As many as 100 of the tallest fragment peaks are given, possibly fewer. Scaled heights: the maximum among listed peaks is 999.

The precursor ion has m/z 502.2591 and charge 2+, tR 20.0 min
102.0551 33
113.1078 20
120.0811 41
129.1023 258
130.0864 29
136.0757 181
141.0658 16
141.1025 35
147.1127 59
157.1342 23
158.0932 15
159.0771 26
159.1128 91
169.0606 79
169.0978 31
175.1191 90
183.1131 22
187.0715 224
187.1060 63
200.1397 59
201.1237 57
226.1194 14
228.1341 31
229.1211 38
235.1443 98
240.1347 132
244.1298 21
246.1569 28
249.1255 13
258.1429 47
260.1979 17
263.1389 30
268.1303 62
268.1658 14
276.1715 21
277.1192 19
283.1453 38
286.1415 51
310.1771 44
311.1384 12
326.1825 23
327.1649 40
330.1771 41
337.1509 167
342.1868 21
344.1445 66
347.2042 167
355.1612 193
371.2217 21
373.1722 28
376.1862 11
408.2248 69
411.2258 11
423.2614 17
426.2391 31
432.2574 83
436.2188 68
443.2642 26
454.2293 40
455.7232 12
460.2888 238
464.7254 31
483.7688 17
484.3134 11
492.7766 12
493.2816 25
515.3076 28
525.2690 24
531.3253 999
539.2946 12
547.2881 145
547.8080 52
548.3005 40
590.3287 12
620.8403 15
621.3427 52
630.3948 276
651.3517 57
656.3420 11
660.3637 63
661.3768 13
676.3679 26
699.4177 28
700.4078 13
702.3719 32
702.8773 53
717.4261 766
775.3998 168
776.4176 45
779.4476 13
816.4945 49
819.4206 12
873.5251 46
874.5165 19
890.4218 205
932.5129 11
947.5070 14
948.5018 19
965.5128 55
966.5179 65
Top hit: IDDIDGISR [90%]
Modifications: none
Elemental formula: C41H70N12O17
Calculated monoisotopic mass: 1002.4982 Da
Error: +5.4 ppm
Protein: Transcriptional regulator, AsnC family (Celly_2979, F0RCR4)
Location: 126-134
Observed mass: 1002.504 Da
Peak identities: 890.42 = y8, 775.40 = y7, 547.29 = y5, 175.12 = y1, 432.26 = y4, 344.14 = b3, 660.36 = y6, 201.12 = a2, 229.12 = b2, 158.09 = y1-NH3
Further peaks fit a co-eluting peptide: EGVSVAITAR/2 at m/z 501.78, with 187.07 = b2, 246.16 = y2, 286.14 = b3, 347.20 = y3, 373.17 = b4, 460.29 = y4, 531.33 = y5, 630.39 = y6, 717.43 = y7, 816.49 = y8

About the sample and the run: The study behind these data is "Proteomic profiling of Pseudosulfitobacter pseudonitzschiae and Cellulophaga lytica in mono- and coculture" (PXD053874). Organisms in this study: Cellulophaga lytica and Pseudosulfitobacter pseudonitzschiae. Conditions of this sample: material: cells from agar colonies; medium: RMAR agar (1.2% agar). enzyme=trypsin. MS/MS on Orbitrap Exploris 480, fragmentation by HCD.